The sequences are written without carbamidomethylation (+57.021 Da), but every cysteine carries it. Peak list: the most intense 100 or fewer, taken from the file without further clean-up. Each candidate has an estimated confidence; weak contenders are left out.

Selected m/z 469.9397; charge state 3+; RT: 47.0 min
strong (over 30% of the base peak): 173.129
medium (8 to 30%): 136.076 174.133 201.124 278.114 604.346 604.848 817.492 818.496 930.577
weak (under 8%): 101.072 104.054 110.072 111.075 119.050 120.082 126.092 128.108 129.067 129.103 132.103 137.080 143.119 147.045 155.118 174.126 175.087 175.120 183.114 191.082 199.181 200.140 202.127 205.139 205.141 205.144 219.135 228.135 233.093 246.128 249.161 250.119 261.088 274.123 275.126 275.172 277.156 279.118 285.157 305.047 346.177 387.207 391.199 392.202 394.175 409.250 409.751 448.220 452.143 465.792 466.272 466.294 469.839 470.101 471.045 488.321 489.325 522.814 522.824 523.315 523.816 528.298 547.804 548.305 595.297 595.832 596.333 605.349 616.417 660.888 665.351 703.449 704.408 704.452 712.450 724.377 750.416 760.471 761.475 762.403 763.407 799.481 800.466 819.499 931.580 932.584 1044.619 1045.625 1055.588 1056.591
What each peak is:
132.10,y1
136.08,imm. Y
137.08,imm. Y 13C
173.13,a2
174.13,a2 13C
183.11,b2-H2O
200.14,int NL-CO
201.12,b2
202.13,b2 13C
219.14,y2
228.14,int NL
249.16,int LY-CO
250.12,int YN-CO
277.16,int LY
278.11,int YN
279.12,int YN 13C
285.16,int NLG
346.18,b3-H2O
391.20,int LYN
392.20,int LYN 13C
409.25,y8++
409.75,y8++ 13C
448.22,int YNLG
465.79,y9++
466.29,y9++ 13C
488.32,y4
489.33,y4 13C
522.81,y10++
523.32,y10++ 13C
523.82,y10++ 13C2
595.83,y11-NH3++
596.33,y11-NH3++ 13C
604.35,y11++
604.85,y11++ 13C
605.35,y11++ 13C2
616.42,y5
660.89,y12++
703.45,y6
704.41,precursor++
704.45,y6 13C
760.47,y7
761.48,y7 13C
799.48,y8-H2O
800.47,y8-NH3
817.49,y8
818.50,y8 13C
819.50,y8 13C2
930.58,y9
931.58,y9 13C
932.58,y9 13C2
1044.62,y10
1045.63,y10 13C
Peptide call: SLYNLGGSKRISI
Confidence in the match: high, 99%
Elemental formula: C62H106N18O19
Precursor error: +6.5 ppm
Share of listed intensity explained: 87%
Bonds covered: 11 of 12
From protein: Keratin, type II cytoskeletal 5 (KRT5, P13647)
Location: 64-76
Observed mass: 1406.797 Da

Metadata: Species: Homo sapiens. Recorded for this sample: strain: U2OS; material: cells; method: Q Exactive HF; fraction: F4. Fragmentation = HCD.